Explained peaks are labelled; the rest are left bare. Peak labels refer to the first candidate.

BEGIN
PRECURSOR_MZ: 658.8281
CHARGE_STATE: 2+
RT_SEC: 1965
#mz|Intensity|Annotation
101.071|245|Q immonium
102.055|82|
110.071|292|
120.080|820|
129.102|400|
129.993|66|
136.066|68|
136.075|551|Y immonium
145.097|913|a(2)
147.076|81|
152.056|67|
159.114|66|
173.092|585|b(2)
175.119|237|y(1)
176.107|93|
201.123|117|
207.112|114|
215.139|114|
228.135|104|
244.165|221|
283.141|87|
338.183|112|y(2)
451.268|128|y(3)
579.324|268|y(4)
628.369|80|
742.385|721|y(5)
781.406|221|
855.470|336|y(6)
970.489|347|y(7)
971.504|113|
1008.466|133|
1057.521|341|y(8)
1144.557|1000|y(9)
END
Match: TASSDLYQLYR
Match confidence: 0.99
Close rivals: none close
PTMs: none; Elemental formula: C58H89N15O20; Calculated mass: 1315.6408 Da; Explained intensity: 63%; Protein's organism: Vibrio cholerae; Residues the ladder does not order: T1-A2

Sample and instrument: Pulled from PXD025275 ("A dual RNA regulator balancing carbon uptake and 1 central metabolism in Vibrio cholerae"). The sample was sourced from Vibrio cholerae O1 biovar El Tor str. N16961. The sample: material: cell lysate immunoprecipitate; genotype: wild type with SPA-tagged vcdP over-expression plasmid; treatment: anti-FLAG pull-down; medium: LB; time: mid-log phase. The enzyme used for digestion was trypsin. Fragmentation: HCD; instrument: Q Exactive Plus.